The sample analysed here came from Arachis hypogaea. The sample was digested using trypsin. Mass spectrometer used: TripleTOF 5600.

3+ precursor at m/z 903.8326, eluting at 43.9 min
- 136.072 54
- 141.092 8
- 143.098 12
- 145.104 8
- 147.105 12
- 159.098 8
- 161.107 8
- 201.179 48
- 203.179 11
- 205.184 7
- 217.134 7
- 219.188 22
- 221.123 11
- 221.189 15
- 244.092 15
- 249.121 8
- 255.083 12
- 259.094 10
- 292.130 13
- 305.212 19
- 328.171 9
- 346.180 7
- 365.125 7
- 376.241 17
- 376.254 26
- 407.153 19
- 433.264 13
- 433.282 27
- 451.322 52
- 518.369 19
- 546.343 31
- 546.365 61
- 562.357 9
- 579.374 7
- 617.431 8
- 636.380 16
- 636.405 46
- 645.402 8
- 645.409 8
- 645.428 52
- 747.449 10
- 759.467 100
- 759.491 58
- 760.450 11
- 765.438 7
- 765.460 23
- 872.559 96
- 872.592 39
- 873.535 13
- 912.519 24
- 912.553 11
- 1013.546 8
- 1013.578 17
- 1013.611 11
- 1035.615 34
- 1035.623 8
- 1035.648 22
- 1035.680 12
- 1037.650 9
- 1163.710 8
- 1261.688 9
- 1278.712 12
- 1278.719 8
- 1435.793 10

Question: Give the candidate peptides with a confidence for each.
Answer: [iTRAQ8plex]-AGLVNLYQDSSMLTFEGQK[iTRAQ8plex] 0.99

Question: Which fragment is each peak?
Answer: b5+ (759.467) | b6+ (872.559) | b3+ (546.365) | y1+ (451.322) | b4+ (645.428) | y3+ (636.405) | b7+ (1035.615) | b1+ (376.254) | y5+ (912.519) | a3+ (518.369) | tag ion (305.212) | b2+ (433.264) | internal-YQ (292.130) | b9+ (1278.712) | y4-H2O+ (747.449) | y2-NH3+ (562.357) | internal-MLT-H2O (328.171) | b9-NH3+ (1261.688) | a4+ (617.431) | y6+ (1013.546) | internal-MLT (346.180) | y2+ (579.374) | y4+ (765.438)

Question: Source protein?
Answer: histidine kinase (Ahy_A03g010155, A0A445DLE0), residues 1122 to 1140.

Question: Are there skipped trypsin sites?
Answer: Missed cleavages: none.

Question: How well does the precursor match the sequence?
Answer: Taking 903.8174 as the calculated m/z, the error equals +16.8 ppm.

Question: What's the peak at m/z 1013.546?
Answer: Peak m/z 1013.546 -> y6+: the last 6 residues (TFEGQK), charge 1+.